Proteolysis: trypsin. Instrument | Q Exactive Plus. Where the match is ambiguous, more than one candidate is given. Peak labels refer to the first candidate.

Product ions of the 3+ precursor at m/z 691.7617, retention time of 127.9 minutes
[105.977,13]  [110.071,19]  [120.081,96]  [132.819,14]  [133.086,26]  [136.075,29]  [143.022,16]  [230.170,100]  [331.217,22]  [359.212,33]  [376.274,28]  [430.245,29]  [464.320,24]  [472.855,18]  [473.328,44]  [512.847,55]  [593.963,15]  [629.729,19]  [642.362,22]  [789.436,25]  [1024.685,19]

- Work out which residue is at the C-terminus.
  Lysine, symbol K.

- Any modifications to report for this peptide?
  Yes, as follows: a TMT 6/10/11-plex tag on the N-terminus, a TMT 6/10/11-plex tag on K10 and a TMT 6/10/11-plex tag on K12.

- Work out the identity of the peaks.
  - 376.274: y1+
- 473.328: y2+
- 464.320: y4++
- 1024.685: y5+
- 512.847: y5++
- 359.212: b1+
- 642.362: b4+
- 789.436: b5+
- 331.217: a1+
- 120.081: imm F
- 230.170: intact tag

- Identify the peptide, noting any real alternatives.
  1. (+229.16)-EPSVFIFPPK(+229.16)PK(+229.16): very strong

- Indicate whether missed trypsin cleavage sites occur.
  Zero missed sites.

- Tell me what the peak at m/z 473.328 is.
  m/z 473.328 represents y2+, namely the last 2 residues (PK), charge 1+.